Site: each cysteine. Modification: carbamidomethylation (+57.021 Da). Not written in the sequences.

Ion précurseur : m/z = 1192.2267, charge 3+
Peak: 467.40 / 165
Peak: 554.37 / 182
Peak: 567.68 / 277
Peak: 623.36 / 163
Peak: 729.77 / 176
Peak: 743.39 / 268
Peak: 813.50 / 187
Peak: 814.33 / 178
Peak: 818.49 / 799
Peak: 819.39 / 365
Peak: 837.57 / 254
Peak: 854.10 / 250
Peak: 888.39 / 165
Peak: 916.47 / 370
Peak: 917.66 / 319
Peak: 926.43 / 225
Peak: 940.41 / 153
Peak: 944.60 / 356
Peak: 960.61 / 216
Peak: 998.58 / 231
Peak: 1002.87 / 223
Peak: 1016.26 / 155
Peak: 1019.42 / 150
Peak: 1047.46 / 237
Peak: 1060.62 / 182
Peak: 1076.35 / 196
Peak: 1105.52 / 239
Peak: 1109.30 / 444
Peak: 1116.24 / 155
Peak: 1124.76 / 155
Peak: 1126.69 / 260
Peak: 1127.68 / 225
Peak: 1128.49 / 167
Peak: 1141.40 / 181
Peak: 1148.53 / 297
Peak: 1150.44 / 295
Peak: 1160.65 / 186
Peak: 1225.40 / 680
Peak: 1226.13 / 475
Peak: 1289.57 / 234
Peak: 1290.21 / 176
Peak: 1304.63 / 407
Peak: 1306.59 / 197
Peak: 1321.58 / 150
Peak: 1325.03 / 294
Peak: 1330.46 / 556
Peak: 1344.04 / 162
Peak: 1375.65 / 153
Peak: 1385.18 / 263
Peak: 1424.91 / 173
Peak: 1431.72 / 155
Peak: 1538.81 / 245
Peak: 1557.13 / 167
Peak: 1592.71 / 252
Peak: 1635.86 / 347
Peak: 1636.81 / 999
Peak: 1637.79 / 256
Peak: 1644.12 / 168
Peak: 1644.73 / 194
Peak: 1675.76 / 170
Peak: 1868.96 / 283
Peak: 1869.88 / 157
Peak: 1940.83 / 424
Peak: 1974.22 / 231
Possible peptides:
* YTTVM(+15.99)AATAAEPAGLQYLAPYAGVTMGEYFMNR (90%)
Mods: oxidation on M5
Monoisotopic mass: 3573.6618 Da
Matched intensity: 40%
Cleavages seen: 14 of 32
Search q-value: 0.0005
Source protein: ATPase alpha subunit (TCDM_07023, V5AVB0)
Neutral mass: 3573.658 Da
Fragment assignments:
818.49 → y14^2+
1225.40 → y22^2+
1330.46 → b26^2+
1304.63 → y11
916.47 → y7
1635.86 → y14
1148.53 → y9
1325.03 → y24^2+
1868.96 → b18
1126.69 → b11
1592.71 → b16
854.10 → y15^2+
1538.81 → y13
1047.46 → y8
1289.57 → y23^2+
1127.68 → b11 isotope
926.43 → b9
1141.40 → y20^2+
1644.12 → b31^2+
1869.88 → b18 isotope
1375.65 → y12
1019.42 → b20^2+

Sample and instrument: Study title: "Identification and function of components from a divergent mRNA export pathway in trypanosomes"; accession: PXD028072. Source species: Trypanosoma cruzi Dm28c. Conditions of this sample: strain: Dm28c; genotype: wild type. The peptides come from proteins digested with trypsin. MS used: LTQ Orbitrap XL ETD. Low-resolution MS/MS; allow 0.5 m/z on fragment masses.